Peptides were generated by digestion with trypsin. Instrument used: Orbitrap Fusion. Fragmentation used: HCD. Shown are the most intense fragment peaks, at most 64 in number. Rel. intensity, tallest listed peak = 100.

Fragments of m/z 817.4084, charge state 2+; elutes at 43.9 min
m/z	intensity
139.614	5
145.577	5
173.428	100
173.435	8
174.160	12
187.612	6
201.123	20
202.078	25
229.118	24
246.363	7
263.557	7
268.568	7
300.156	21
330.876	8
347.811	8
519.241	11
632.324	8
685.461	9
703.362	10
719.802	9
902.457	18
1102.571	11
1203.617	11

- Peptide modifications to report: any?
  None.

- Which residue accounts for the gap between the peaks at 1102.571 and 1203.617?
  The spacing of 101.046 matches threonine (T), whose residue mass is 101.048.

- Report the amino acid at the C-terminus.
  K (lysine).

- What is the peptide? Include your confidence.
  DLAMTSLAQAIQDEK
Posterior probability: 99%

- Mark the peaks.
  201.123 is a2; 229.118 is b2; 300.156 is b3; 519.241 is y4; 632.324 is y5; 703.362 is y6; 902.457 is y8; 1102.571 is y10; 1203.617 is y11

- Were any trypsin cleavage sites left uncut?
  The peptide contains none.

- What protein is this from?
  ATP synthase subunit b (LOC106566373, A0A1S3LGZ3, Salmo salar), residues 168 to 182 (other genes whose proteins hold it: 2).

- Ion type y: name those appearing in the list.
  y4, y5, y6, y8, y10 and y11.